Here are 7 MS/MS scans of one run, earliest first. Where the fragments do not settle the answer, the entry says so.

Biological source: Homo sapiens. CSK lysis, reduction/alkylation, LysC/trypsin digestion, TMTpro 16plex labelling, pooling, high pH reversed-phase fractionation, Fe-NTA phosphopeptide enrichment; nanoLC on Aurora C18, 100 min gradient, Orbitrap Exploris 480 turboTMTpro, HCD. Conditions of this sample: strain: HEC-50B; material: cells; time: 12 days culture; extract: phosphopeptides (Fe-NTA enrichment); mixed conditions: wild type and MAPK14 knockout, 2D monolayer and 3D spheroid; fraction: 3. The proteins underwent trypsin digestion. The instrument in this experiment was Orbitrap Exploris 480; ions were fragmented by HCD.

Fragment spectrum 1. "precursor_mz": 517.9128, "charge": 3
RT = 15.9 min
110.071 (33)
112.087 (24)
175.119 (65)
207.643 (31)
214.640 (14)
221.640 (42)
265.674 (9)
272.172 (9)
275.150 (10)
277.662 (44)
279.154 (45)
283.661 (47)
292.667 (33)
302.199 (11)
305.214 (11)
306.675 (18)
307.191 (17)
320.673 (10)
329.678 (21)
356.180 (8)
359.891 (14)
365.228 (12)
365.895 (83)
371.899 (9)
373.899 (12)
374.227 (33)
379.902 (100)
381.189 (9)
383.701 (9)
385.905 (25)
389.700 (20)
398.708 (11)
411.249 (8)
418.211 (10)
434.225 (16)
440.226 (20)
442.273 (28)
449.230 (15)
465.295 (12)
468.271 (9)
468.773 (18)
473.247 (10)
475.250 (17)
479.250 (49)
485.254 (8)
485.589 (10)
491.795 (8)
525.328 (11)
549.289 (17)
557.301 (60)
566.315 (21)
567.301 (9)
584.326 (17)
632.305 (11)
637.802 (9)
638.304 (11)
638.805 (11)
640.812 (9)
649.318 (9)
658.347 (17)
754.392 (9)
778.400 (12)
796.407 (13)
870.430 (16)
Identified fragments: 175.119 [y1 +R]; 214.640 [y3^2+ +PR]; 442.273 [b1 +[+304.2071]-H]; 221.640 [b1^2+]; 557.301 [b2 +D]; 279.154 [b2^2+]; 658.347 [b3 +T]; 329.678 [b3^2+]; 870.430 [b5 +PD]; 411.249 [y3-NH3]; 584.326 [y5-H3PO4]; 292.667 [y5-H3PO4^2+]; 796.407 [y7-H3PO4]; 398.708 [y7-H3PO4^2+]; 449.230 [y8-H3PO4^2+]; 320.673 [b3-H2O^2+]; 485.254 [precursor-H3PO4^3+]; 110.071 [imm(H)]; 112.087 [imm(R-NH3)]; 305.214 [tag ion]; 485.589 [precursor-H3PO4^3+ isotope]
Proposed peptide: [+304.2071]-HDTPDSS[+79.9663]PRR
Confidence: 85%
Other candidates: [+304.2071]-HDTPDS[+79.9663]SPRR, probability 15%
Same sequence; the site is what is uncertain.

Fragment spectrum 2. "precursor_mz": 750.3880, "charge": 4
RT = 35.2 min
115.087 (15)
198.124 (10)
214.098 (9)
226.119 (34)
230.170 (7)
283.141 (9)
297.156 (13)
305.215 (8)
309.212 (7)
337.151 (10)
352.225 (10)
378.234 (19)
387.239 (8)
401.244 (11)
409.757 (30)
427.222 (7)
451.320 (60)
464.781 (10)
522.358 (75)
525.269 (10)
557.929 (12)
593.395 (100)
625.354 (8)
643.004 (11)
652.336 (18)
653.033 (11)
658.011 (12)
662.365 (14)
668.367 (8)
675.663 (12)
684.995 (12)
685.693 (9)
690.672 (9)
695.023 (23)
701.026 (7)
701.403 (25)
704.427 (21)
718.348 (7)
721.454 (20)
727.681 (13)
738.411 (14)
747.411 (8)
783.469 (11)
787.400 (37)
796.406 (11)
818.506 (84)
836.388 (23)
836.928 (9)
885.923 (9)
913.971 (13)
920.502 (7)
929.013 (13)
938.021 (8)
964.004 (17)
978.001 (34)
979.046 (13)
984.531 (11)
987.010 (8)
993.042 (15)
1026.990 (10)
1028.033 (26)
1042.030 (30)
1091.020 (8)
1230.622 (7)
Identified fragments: 451.320 [y1 +K[+304.2071]]; 522.358 [y2 +A]; 593.395 [y3 +A]; 721.454 [y4 +Q]; 818.506 [y5 +P]; 409.757 [y5^2+]; 309.212 [b2^2+ +[+304.2071]-RR]; 836.388 [b11^2+]; 557.929 [b11^3+]; 885.923 [b12^2+ +V]; 1026.990 [b15^2+ +PGQ]; 684.995 [b15^3+]; 1091.020 [b16^2+ +Q]; 727.681 [b16^3+]; 704.427 [y4-NH3]; 401.244 [y5-NH3^2+]; 427.222 [b4-H3PO4^2+]; 787.400 [b11-H3PO4^2+]; 836.928 [b12-H3PO4^2+]; 913.971 [b14-H3PO4^2+]; 978.001 [b15-H3PO4^2+]; 1042.030 [b16-H3PO4^2+]; 198.124 [int. QP-CO]; 226.119 [int. QP]; 283.141 [int. PGQ]; 297.156 [int. PQA]; 305.215 [tag ion]
Proposed peptide: [+304.2071]-RRS[+79.9663]S[+79.9663]PSARPPDVPGQQPQAAK[+304.2071]
Confidence: 50%
Other candidates: [+304.2071]-RRSS[+79.9663]PS[+79.9663]ARPPDVPGQQPQAAK[+304.2071], probability 35%; [+304.2071]-RRS[+79.9663]SPS[+79.9663]ARPPDVPGQQPQAAK[+304.2071], probability 10%
Same sequence; the site is what is uncertain.

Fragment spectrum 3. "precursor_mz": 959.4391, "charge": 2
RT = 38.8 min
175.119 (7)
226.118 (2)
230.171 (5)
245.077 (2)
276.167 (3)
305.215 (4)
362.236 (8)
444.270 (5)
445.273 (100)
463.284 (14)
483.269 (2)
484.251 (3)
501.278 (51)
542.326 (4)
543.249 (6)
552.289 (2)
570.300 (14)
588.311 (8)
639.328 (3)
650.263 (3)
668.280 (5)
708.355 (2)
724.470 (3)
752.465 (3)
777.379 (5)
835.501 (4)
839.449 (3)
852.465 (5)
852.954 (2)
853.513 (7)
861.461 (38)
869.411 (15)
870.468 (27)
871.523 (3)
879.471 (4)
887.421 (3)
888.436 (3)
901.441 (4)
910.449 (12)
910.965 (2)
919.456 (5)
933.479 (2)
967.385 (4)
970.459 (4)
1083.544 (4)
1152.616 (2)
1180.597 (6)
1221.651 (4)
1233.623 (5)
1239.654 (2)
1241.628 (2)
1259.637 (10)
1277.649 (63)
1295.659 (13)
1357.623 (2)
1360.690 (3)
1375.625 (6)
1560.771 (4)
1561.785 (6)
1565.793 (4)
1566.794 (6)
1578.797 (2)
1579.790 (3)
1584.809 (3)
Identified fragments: 175.119 [y1 +R]; 276.167 [y2 +T]; 501.278 [y4 +PQ]; 668.280 [y5 +S[+79.9663]]; 967.385 [y8 +PSD]; 1375.625 [y12]; 362.236 [b1 +[+304.2071]-G]; 543.249 [b2 +T[+79.9663]]; 483.269 [y4-H2O]; 484.251 [y4-NH3]; 570.300 [y5-H3PO4]; 650.263 [y5-H2O]; 869.411 [y8-H3PO4]; 970.459 [y9-H3PO4]; 1083.544 [y10-H3PO4]; 1180.597 [y11-H3PO4]; 1277.649 [y12-H3PO4]; 1357.623 [y12-H2O]; 639.328 [y12-H3PO4^2+]; 445.273 [b2-H3PO4]; 542.326 [b3-H3PO4]; 752.465 [b5-H3PO4]; 853.513 [b6-H3PO4]; 933.479 [b6-H2O]; 1152.616 [b9-H3PO4]; 910.449 [precursor-H3PO4^2+]; 226.118 [int. PQ]; 305.215 [tag ion]
Proposed peptide: [+304.2071]-GT[+79.9663]PPLTPSDS[+79.9663]PQTR
Confidence: 99%

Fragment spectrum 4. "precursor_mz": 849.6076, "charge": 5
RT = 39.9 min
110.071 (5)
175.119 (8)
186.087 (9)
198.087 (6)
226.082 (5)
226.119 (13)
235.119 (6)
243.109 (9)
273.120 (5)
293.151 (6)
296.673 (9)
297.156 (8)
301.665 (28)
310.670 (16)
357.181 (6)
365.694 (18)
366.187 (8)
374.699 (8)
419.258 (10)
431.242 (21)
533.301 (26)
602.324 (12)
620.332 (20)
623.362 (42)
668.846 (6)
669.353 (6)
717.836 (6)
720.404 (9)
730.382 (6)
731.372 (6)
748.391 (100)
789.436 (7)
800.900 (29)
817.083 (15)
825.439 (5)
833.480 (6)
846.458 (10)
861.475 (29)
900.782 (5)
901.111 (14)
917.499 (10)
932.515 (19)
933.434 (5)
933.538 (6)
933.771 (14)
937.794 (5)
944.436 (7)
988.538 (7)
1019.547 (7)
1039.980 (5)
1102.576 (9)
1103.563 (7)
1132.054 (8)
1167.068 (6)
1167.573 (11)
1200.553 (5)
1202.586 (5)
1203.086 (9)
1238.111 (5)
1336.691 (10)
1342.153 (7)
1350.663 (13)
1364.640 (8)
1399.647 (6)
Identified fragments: 175.119 [y1 +R]; 623.362 [y5]; 944.436 [y8 +GPS[+79.9663]]; 1200.553 [y11 +NAA]; 717.836 [y13^2+ +PH]; 1039.980 [y19^2+]; 1399.647 [y27^2+]; 933.434 [y27^3+]; 419.258 [b1 +[+304.2071]-N]; 533.301 [b2 +N]; 620.332 [b3 +S]; 748.391 [b4 +Q]; 861.475 [b5 +I]; 932.515 [b6 +A]; 1019.547 [b7 +S]; 789.436 [y7-H3PO4]; 846.458 [y8-H3PO4]; 917.499 [y9-H3PO4]; 988.538 [y10-H3PO4]; 1102.576 [y11-H3PO4]; 1336.691 [y13-H3PO4]; 668.846 [y13-H3PO4^2+]; 1167.068 [y23-H3PO4^2+]; 1202.586 [y24-H3PO4^2+]; 1238.111 [y25-H3PO4^2+]; 1350.663 [y27-H3PO4^2+]; 602.324 [b3-H2O]; 730.382 [b4-H2O]; 731.372 [b4-NH3]; 833.480 [a5]; 186.087 [int. GQ]; 226.119 [int. QP]; 235.119 [int. PH]; 243.109 [int. QN]; 273.120 [int. SGQ]; 297.156 [int. PQA]; 110.071 [imm(H)]; 669.353 [y13-H3PO4^2+ isotope]; 933.771 [y27^3+ isotope]; 1167.573 [y23-H3PO4^2+ isotope]; 1203.086 [y24-H3PO4^2+ isotope]
Proposed peptide: [+304.2071]-NNSQIASGQNQPQAAAGSHQLSMGQPHNAAGPS[+79.9663]PHTLR
Confidence: 98%

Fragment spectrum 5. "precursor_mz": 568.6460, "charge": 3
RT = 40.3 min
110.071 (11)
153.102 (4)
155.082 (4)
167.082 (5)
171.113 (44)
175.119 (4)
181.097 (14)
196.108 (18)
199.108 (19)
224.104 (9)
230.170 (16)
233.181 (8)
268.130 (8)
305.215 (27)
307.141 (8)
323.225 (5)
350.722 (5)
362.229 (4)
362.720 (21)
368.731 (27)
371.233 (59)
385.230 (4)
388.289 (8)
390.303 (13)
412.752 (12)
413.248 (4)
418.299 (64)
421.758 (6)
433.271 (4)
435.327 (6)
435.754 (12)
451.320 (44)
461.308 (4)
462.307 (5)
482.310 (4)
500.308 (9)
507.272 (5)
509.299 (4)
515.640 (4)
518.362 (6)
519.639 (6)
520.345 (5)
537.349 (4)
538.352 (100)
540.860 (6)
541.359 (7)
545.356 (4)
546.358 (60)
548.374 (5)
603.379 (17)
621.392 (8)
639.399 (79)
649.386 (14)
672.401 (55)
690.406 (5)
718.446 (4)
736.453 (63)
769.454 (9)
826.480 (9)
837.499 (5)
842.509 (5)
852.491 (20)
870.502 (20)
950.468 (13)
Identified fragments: 451.320 [y1 +K[+304.2071]]; 538.352 [y2 +S]; 639.399 [y3 +T]; 736.453 [y4 +P]; 368.731 [y4^2+]; 837.499 [y5 +T]; 418.299 [b1 +[+304.2071]-L]; 546.358 [b2 +Q]; 603.379 [b3 +G]; 520.345 [y2-H2O]; 621.392 [y3-H2O]; 718.446 [y4-H2O]; 672.401 [b4-H3PO4]; 769.454 [b5-H3PO4]; 870.502 [b6-H3PO4]; 950.468 [b6-H2O]; 390.303 [a1]; 518.362 [a2]; 171.113 [int. PT-CO]; 181.097 [int. PT-H2O]; 199.108 [int. PT]; 305.215 [tag ion]
Proposed peptide: [+304.2071]-LQGS[+79.9663]PTPTSK[+304.2071]
Confidence: 99%

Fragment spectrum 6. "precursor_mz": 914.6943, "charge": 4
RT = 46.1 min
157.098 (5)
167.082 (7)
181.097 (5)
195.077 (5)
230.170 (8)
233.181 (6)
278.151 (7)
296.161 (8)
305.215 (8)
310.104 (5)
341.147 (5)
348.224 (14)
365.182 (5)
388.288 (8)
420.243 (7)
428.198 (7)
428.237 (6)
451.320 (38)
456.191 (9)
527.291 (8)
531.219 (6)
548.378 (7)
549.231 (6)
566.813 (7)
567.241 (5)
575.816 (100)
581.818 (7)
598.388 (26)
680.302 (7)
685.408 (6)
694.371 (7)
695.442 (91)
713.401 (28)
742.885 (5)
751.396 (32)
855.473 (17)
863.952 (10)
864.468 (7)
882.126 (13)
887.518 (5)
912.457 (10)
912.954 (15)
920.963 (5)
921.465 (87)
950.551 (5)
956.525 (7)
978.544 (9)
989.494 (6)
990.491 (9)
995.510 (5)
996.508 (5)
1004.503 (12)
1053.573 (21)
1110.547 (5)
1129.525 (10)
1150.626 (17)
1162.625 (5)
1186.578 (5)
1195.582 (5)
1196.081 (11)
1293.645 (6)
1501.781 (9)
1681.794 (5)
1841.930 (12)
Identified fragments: 451.320 [y1 +K[+304.2071]]; 598.388 [y2 +F]; 695.442 [y3 +P]; 348.224 [y3^2+]; 855.473 [y4 +C[+57.0215]]; 428.237 [y4^2+]; 956.525 [y5 +T]; 1053.573 [y6 +P]; 527.291 [y6^2+]; 1150.626 [y7 +P]; 575.816 [y7^2+]; 420.243 [b1 +[+304.2071]-D]; 713.401 [b3 +RH]; 978.544 [b6 +PPA]; 1162.625 [b8 +PS]; 581.818 [b8^2+]; 694.371 [b10^2+ +PQ]; 1501.781 [b11 +N]; 751.396 [b11^2+]; 863.952 [b13^2+ +PQ]; 1841.930 [b14 +D]; 921.465 [b14^2+]; 566.813 [y7-H2O^2+]; 742.885 [b11-NH3^2+]; 912.457 [b14-H2O^2+]; 912.954 [b14-NH3^2+]; 1004.503 [b16-H3PO4^2+]; 1110.547 [b18-H3PO4^2+]; 685.408 [a3]; 950.551 [a6]; 278.151 [int. PPT-H2O]; 296.161 [int. PPT]; 341.147 [int. PQD]; 456.191 [int. PPTC[+57.0215]]; 680.302 [int. PQNPQD]; 305.215 [tag ion]
Proposed peptide: [+304.2071]-DRHPPAPSPQNPQDPS[+79.9663]PDTSPPTC[+57.0215]PFK[+304.2071]
Confidence: 98%

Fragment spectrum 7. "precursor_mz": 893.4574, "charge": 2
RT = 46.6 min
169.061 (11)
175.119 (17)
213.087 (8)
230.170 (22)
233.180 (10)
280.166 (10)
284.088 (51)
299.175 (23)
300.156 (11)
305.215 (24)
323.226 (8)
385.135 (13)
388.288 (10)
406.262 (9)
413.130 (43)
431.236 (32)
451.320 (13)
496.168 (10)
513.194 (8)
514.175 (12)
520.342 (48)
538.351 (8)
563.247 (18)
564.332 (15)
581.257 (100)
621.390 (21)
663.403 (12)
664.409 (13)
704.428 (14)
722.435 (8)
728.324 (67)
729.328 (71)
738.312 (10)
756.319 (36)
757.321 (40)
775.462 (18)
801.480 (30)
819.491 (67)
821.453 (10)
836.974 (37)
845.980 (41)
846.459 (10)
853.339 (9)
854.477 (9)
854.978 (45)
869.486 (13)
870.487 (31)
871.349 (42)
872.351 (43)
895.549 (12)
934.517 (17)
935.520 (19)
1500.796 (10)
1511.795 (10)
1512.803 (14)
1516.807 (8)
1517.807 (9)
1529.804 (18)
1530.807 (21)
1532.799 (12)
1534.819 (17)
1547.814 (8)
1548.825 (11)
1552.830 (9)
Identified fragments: 175.119 [y1 +R]; 431.236 [y3 +QQ]; 869.486 [y7]; 406.262 [b1 +[+304.2071]-T]; 564.332 [b3 +SA]; 663.403 [b4 +V]; 305.215 [tag ion]
Proposed peptide: [+304.2071]-TSAVSS[+79.9663]PLLDQQR
Confidence: 65%
Other candidates: [+304.2071]-TSAVS[+79.9663]SPLLDQQR, probability 25%
Same sequence; the site is what is uncertain.